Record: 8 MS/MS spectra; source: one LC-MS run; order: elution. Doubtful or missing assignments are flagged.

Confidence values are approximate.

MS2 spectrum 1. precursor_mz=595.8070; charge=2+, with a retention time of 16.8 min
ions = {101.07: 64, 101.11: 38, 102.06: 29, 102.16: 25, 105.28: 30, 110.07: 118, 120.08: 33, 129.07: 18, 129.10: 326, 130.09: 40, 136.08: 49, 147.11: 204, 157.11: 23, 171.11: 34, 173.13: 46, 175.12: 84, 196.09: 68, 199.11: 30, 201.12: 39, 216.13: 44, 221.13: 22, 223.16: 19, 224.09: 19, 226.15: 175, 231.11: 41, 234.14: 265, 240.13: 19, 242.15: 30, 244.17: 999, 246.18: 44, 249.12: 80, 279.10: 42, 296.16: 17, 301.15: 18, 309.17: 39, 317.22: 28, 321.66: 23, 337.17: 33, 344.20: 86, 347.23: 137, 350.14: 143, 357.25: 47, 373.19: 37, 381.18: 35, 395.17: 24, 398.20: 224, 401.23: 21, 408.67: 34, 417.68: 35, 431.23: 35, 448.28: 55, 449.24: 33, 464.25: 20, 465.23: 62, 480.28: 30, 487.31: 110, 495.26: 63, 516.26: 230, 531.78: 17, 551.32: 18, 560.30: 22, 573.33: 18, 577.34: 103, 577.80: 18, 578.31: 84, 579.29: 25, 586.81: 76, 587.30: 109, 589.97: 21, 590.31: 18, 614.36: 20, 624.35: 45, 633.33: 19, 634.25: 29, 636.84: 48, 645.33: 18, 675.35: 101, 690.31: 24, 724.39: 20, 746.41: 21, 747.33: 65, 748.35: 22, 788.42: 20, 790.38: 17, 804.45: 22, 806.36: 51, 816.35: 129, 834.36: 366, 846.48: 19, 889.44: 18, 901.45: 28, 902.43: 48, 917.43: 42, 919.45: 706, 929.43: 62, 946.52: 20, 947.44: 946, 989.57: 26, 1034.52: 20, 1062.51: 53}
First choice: RLMDC(+71.04)GSLPK
How sure: fairly high, 90%
Competing matches: none found
Assigned peaks:
y2 244.17
b8 947.44
a8 919.45
b7 834.36
y1-H2O 129.10
b4 516.26
y1 147.11
y2-H2O 226.15
b7-H2O 816.35
prec-NH3++ 587.30
y6 675.35
b6 747.33
b8-H2O 929.43
a7 806.36
y3 357.25
int SL-CO 173.13
y1-NH3 130.09
int SL 201.12
Imm-K 101.11
b7++ 417.68
b7-H2O++ 408.67
y5-H2O++ 242.15
b5 690.31
b3 401.23
y7 790.38

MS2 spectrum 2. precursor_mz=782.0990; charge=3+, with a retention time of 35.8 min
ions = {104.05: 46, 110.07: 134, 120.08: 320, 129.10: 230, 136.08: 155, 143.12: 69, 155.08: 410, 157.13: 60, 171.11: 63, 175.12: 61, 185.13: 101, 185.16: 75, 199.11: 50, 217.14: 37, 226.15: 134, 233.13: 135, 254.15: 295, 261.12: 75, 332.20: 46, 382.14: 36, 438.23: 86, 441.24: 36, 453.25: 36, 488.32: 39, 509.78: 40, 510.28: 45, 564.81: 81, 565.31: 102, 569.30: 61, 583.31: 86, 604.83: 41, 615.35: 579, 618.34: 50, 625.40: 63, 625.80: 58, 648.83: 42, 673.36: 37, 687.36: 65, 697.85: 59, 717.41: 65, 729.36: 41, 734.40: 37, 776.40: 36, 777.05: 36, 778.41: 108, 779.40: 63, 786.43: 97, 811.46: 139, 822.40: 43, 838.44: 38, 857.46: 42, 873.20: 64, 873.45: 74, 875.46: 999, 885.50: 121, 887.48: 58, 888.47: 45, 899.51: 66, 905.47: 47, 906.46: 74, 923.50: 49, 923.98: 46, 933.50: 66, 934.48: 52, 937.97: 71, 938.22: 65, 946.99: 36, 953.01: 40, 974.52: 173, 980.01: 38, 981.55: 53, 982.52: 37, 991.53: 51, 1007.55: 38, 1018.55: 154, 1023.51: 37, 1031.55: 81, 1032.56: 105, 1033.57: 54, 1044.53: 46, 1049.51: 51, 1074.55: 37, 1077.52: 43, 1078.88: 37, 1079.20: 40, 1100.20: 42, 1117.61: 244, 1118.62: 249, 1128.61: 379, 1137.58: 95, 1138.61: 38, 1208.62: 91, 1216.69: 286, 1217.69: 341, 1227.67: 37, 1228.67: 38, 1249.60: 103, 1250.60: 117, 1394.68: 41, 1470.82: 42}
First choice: LAFPAPHGNLVVPGVPYPSGGGLK
How sure: high, 99%
Competing matches: none found
Assigned peaks:
y9 875.46
y7 615.35
int PG 155.08
y12 1128.61
b12 13C 1217.69
Imm-F 120.08
int VPG 254.15
b12 1216.69
b11 13C 1118.62
b11 1117.61
y1-H2O 129.10
y10 974.52
Imm-Y 136.08
b10 1018.55
int PY-CO 233.13
Imm-H 110.07
y8 778.41
y11 13C 1032.56
y12++ 13C 565.31
b2 185.13
y9++ 438.23
y11 1031.55
y12++ 564.81
int PY 261.12
int GL-CO 143.12
int GL 171.11
a2 157.13
int PHGNLV 618.34
b9 905.47
b3 332.20
b10++ 13C 510.28
y9-H2O 857.46
b10++ 509.78
y13 13C 1228.67
b7 734.40
y13 1227.67

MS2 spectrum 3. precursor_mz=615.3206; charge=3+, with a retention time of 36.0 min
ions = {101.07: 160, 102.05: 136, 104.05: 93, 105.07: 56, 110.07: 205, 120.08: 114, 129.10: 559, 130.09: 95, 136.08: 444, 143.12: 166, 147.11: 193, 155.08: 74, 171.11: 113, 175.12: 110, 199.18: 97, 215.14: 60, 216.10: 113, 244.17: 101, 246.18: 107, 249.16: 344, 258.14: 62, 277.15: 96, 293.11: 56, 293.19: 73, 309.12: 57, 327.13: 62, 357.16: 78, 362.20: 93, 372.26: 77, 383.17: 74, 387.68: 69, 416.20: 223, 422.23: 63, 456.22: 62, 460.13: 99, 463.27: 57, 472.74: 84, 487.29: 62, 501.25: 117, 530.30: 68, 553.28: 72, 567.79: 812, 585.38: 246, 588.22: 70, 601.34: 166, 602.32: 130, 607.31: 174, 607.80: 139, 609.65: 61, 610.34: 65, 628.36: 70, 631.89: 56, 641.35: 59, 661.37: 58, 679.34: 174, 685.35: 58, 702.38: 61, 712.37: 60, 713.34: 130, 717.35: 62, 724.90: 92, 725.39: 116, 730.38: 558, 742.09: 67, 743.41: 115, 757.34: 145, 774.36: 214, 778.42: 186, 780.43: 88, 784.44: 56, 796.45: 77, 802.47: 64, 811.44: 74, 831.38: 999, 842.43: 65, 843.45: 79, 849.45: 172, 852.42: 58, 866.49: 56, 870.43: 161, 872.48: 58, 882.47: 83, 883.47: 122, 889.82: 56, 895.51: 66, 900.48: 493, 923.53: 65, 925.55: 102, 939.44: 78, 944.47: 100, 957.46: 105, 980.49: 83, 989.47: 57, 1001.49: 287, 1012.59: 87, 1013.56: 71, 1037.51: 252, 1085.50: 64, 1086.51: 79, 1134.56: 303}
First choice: (+26.02)-KDIFAELGLGGDDDKPK
How sure: very low, 35%
Competing matches: none found
Assigned peaks:
y8 831.38
y1-H2O 129.10
b6 730.38
b8 900.48
y10 1001.49
y8++ 416.20
y7 774.36
y1 147.11
b13++ 679.34
b5 601.34
y7-NH3 757.34
Imm-E 102.05
y5 602.32
b8-NH3 883.47
y10++ 501.25
Imm-F 120.08
y2 244.17
y9 944.47
y1-NH3 130.09
y9++ 472.74
b8-H2O 882.47
b7 843.45
y3 372.26
b9 1013.56
y7++ 387.68
b4 530.30
b7++ 422.23
y4 487.29
y6 717.35
a6 702.38
prec-NH3+++ 609.65
b6-H2O 712.37
a8 872.48

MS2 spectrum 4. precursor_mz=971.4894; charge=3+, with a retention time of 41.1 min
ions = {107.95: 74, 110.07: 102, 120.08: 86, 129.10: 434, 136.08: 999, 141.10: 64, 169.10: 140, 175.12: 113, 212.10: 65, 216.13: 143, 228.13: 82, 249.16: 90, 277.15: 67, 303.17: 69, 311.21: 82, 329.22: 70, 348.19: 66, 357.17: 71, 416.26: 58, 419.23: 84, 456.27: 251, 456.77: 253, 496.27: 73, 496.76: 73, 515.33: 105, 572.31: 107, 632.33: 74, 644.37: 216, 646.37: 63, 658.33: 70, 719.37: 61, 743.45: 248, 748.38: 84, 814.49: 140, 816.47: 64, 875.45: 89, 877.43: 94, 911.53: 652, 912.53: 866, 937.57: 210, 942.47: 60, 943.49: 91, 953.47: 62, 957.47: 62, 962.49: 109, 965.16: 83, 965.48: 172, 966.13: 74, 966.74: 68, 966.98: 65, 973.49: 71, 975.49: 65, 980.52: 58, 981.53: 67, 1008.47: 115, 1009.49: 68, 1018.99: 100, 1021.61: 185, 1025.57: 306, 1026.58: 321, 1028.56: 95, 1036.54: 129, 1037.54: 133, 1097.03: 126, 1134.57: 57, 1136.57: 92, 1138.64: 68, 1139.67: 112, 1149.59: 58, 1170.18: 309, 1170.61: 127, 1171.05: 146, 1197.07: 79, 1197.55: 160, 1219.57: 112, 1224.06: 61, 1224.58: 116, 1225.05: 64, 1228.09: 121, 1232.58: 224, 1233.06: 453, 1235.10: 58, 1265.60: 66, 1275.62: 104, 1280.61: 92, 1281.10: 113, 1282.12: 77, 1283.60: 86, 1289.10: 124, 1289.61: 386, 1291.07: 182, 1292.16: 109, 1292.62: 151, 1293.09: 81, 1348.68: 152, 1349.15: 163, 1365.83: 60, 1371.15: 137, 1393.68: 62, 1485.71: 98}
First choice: SKLQDFGVSSVQEIQEKMESLEASNK isolated at M+1
How sure: high, 99%
Competing matches: none found
Assigned peaks:
y1-H2O 129.10
prec-NH3+++ 965.48
y24++ 1348.68
b2 216.13
y20++ 1097.03
y22++ 1228.09
y9 1008.47
y22-NH3++ 1219.57
b9 962.49
b5 572.31
y18++ 1018.99
y8 877.43
y10 1136.57
b17-H2O++ 943.49
b8 875.45
y23-NH3++ 1283.60
Imm-F 120.08
y7 748.38
y4 419.23
prec-H2O+++ 965.16
b3-H2O 311.21
b3 329.22
b18-NH3++ 1009.49
y3 348.19
y11 1265.60
y17-NH3++ 966.98
y17++ 975.49
y12 1393.68
b6 719.37

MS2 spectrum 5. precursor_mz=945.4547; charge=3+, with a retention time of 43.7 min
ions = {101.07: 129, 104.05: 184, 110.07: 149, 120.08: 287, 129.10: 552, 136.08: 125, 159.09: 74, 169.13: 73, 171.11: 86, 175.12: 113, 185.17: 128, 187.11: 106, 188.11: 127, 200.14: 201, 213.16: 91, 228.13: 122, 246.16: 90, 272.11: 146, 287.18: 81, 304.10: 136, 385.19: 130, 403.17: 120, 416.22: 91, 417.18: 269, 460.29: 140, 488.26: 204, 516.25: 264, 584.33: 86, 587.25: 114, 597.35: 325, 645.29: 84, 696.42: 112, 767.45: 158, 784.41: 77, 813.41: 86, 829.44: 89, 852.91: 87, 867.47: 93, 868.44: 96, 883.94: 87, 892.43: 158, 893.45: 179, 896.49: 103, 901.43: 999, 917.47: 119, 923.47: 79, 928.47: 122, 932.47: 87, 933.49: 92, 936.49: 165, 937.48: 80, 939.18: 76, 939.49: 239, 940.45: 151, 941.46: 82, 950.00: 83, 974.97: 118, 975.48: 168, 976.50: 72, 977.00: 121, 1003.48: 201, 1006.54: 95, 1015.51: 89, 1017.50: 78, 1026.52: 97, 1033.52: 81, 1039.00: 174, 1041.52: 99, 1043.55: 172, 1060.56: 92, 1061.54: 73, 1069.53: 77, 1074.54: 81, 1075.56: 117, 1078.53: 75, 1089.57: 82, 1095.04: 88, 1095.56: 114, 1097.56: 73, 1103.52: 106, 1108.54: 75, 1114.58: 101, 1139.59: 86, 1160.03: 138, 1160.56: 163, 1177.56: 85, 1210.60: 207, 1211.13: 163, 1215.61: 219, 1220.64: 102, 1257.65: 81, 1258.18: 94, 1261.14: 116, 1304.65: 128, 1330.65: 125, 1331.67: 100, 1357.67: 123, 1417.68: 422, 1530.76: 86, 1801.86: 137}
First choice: LGMDVIEAGFPC(+71.04)ISDGDFEAVHTIAR
How sure: fairly high, 90%
Competing matches: none found
Assigned peaks:
y16++ 901.43
b13 1417.68
y5 597.35
Imm-F 120.08
b4 417.18
b5 516.25
y11 1215.61
a5 488.26
y18++ 1003.48
Imm-M 104.05
y19++ 1039.00
y9 1043.55
y7 767.45
y16-H2O++ 892.43
Imm-H 110.07
int PC(+71.04) 272.11
y4 460.29
y16 1801.86
int GMD 304.10
int VI-CO 185.17
y12 1330.65
int GMDV 403.17
y17++ 974.97
int PC(+71.04)ISD 587.25
y1 175.12
y6 696.42
y20++ 1103.52
y8 896.49
y9-NH3 1026.52
int VI 213.16
y2 246.16
b10-H2O 1015.51
y15++ 852.91
b2 171.11
y14 1530.76
b10 1033.52

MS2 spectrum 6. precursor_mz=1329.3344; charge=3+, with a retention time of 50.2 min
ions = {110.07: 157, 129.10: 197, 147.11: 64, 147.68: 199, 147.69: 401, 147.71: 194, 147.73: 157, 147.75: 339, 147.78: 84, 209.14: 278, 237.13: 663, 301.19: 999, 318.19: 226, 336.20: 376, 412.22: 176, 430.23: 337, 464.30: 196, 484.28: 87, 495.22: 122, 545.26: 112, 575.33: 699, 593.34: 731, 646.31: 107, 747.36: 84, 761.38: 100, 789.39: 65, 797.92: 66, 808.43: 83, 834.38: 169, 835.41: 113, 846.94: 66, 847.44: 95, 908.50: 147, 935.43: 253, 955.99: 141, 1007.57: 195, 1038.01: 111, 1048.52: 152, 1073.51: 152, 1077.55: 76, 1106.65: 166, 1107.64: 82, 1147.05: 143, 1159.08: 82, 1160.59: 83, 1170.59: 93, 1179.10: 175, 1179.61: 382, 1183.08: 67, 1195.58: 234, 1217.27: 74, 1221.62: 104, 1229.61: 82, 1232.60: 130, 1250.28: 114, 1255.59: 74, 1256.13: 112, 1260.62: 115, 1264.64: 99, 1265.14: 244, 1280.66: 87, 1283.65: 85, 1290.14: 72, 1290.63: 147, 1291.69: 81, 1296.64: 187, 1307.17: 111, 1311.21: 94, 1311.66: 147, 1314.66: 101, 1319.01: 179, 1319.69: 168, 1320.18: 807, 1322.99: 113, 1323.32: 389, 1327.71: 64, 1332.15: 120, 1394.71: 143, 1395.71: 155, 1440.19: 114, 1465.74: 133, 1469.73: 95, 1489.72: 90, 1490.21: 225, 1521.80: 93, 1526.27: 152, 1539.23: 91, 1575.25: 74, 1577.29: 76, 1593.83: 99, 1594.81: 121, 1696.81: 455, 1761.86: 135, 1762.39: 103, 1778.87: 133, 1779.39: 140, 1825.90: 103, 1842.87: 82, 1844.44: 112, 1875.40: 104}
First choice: HVVKEPFAVVNADDFYGADAFVQAAKFLTSTTDEPGK isolated at M+1
How sure: high, 99%
Competing matches: none found
Assigned peaks:
y3 301.19
b5 593.34
b5-H2O 575.33
b2 237.13
y32++ 1696.81
prec-NH3+++ 1323.32
b3 336.20
y4 430.23
a2 209.14
y9 935.43
y11 1195.58
b3-H2O 318.19
y28++ 13C 1490.21
y1-H2O 129.10
b4 464.30
b9 1007.57
y4-H2O 412.22
y8 834.38
b10 1106.65
Imm-H 110.07
b26++ 1395.71
b20++ 1073.51
y10 1048.52
b8 908.50
y24++ 13C 1290.63
y13 1394.71
b21++ 1147.05
y18++ 955.99
y14 1465.74
y23++ 1232.60
b23++ 1260.62
y27++ 1440.19
y35+++ 1250.28
prec-H2O+++ 1322.99
y5 545.26
b19++ 1038.01
y6 646.31
b14++ 761.38
y15 1593.83
y16++ 13C 847.44
y29++ 1539.23
y28++ 1489.72
y7 747.36
y22++ 1159.08
b34++ 1842.87
b12 1291.69
y21++ 1077.55
y24++ 1290.14
y16++ 846.94
y1 147.11

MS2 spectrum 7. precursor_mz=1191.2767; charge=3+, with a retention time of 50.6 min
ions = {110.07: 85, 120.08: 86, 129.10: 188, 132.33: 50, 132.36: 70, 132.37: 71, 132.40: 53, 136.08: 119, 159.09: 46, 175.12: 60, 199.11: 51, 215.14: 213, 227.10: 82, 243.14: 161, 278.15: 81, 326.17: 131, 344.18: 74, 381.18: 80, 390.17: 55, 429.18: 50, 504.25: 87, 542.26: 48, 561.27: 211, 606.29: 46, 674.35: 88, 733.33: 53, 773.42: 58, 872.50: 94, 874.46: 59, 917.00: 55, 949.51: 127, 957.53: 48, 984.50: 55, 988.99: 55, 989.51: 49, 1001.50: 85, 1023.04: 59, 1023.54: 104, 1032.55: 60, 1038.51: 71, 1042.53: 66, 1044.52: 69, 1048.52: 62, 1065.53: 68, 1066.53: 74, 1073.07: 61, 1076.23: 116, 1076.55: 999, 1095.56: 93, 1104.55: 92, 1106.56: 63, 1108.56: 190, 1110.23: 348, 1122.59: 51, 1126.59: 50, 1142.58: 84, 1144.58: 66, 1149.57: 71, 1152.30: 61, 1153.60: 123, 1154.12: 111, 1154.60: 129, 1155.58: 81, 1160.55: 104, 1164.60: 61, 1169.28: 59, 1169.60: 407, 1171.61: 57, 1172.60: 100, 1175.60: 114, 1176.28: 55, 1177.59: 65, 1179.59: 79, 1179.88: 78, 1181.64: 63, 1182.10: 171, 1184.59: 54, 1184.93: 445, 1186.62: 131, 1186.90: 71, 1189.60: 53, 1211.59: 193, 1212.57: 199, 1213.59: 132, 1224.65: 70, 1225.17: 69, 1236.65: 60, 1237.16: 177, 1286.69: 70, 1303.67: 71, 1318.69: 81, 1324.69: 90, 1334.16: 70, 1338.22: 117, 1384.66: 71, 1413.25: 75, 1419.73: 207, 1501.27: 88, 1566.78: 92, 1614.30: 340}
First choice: EITPEYYCVKEAVFPWGRFPGIDVVLGPEMK isolated at M+2
How sure: fairly high, 90%
Competing matches: none found
Assigned peaks:
prec-NH3+++ 1184.93
a2 215.14
y5 561.27
y1-H2O 129.10
y22++ 13C 1237.16
b2 243.14
b3-H2O 326.17
y17++ 949.51
Imm-Y 136.08
y18++ 13C 1023.54
y21++ 1172.60
y8 872.50
y6 674.35
y4 504.25
Imm-F 120.08
y2 278.15
b3 344.18
b19-H2O++ 1149.57
y22++ 1236.65
y18++ 1023.04
y7 773.42
y3-NH3 390.17
prec-H2O+++ 1184.59
b6 733.33
Imm-W 159.09

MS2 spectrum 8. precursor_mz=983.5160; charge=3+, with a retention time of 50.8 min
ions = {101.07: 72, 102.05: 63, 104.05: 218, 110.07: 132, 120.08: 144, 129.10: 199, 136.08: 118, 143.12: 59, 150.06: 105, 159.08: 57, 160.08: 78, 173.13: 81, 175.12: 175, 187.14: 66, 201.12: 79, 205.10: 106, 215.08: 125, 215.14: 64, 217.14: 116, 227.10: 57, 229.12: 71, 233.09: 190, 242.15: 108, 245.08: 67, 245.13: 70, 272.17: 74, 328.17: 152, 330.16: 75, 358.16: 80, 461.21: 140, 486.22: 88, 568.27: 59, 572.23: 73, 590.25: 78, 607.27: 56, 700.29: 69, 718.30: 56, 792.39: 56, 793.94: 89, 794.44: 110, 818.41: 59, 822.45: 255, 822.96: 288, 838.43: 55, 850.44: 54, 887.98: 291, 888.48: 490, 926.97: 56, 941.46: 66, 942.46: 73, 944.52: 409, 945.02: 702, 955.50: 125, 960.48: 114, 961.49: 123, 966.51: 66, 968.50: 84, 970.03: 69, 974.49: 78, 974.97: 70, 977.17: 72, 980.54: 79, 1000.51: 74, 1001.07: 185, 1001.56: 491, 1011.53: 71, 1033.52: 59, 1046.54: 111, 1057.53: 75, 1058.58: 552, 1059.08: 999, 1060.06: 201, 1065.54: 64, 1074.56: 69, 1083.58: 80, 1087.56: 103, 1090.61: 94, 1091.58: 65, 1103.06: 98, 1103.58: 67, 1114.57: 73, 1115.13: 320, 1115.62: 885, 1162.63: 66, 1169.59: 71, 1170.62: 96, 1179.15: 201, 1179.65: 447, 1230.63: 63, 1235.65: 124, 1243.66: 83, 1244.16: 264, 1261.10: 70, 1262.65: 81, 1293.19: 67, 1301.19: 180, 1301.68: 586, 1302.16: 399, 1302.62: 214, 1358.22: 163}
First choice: MTIDEQLDILMGGTAVVISREELKER isolated at M+2
How sure: high, 98%
Competing matches: none found
Assigned peaks:
y19++ 13C 1059.08
y17++ 13C 945.02
y23++ 13C 1301.68
y19++ 1058.58
y16++ 13C 888.48
y21++ 13C 1179.65
y17++ 944.52
y20++ 1115.13
y16++ 887.98
y15++ 13C 822.96
y22++ 13C 1244.16
y15++ 822.45
Imm-M 104.05
y21++ 1179.15
b2 233.09
y18++ 1001.07
y23++ 1301.19
y1 175.12
b3-H2O 328.17
b4 461.21
b2-H2O 215.08
y8 1046.54
y14++ 13C 794.44
a2 205.10
y21-NH3++ 1170.62
y14++ 793.94
int IDEQ 486.22
y22++ 1243.66
int IDE 358.16
b5 590.25
int TID 330.16
b5-H2O 572.23
Imm-Q 101.07
prec-NH3+++ 977.17
b6-H2O 700.29
Imm-E 102.05
b6 718.30

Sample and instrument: This one is from Akkermansia muciniphila ATCC BAA-835. The sample: strain: MucT (ATCC BAA-835); material: cells; medium: basal medium; treatment: vehicle control; time: 21 h. For digestion, trypsin was used. Instrument used: Orbitrap Exploris 480. Fragmentation used: HCD.